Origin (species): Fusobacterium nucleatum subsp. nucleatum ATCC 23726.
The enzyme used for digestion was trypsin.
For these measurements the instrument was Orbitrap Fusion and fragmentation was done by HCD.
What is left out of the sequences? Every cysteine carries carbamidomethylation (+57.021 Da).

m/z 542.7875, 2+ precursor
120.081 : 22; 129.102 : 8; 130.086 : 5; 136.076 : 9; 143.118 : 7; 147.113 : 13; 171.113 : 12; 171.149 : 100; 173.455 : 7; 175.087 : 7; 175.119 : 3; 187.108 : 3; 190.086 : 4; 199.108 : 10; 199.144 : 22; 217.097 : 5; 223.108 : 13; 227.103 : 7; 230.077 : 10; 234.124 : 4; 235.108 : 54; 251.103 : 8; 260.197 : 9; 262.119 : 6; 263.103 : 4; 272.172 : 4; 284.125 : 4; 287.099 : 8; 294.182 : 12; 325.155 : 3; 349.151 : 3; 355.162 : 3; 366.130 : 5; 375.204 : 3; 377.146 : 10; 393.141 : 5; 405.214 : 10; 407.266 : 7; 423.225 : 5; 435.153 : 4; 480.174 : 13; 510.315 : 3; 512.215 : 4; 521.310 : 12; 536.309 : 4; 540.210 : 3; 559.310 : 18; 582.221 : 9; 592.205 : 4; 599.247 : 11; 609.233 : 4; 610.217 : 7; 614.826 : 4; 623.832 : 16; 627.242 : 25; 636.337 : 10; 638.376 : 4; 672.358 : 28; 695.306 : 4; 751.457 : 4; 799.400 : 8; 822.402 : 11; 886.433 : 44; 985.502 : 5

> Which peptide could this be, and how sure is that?
VVSYDNFIK
Match confidence: 0.99

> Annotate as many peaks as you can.
147.113 (y1), 260.197 (y2), 407.266 (y3), 521.310 (y4), 636.337 (y5), 799.400 (y6), 886.433 (y7), 985.502 (y8), 199.144 (b2), 129.102 (y1-18), 130.086 (y1-17), 171.149 (a2), 366.130 (internal SYD), 375.204 (internal NFI), 377.146 (internal DNF), 393.141 (internal YDN), 480.174 (internal SYDN), 540.210 (internal YDNF), 120.081 (imm F), 136.076 (imm Y)

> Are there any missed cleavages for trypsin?
None were missed.

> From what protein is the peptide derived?
Ribosome-binding ATPase YchF (ychF, D5RB30), residues 322 to 330.